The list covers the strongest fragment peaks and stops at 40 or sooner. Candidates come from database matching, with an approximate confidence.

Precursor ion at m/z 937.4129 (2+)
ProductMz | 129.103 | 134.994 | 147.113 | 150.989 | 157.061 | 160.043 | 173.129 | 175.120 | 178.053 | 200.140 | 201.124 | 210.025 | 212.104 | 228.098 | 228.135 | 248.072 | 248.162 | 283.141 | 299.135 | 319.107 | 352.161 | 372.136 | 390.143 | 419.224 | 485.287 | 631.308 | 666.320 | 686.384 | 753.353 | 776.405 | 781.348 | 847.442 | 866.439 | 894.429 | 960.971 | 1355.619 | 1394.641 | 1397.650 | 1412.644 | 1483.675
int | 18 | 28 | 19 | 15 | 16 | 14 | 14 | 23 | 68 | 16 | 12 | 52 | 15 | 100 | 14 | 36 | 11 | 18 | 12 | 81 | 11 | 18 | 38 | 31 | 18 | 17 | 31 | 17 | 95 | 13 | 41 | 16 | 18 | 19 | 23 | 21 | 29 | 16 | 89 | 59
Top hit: AAC[+57.0215]SC[+57.0215]AYELAMGKPTDK picked at isotope +1, uncertain
Neutral mass: 1872.811 Da (M+1 peak)
Marked peaks: 129.103: y1-H2O | 147.113: y1 | 372.136: b4-H2O | 390.143: b4 | 776.405: y7 | 847.442: y8 | 1483.675: y13

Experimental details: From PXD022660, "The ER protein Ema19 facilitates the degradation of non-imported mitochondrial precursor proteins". Species in the dataset: Chlamydomonas reinhardtii and Saccharomyces cerevisiae. The sample: material: cell lysate; medium: full medium with 2% glucose; extract: GFP-Trap co-immunoprecipitation, on-bead tryptic digest. Peptides were produced with trypsin as the protease. Measured on Q Exactive HF. The software merged each recognised isotope cluster into one peak at charge 1.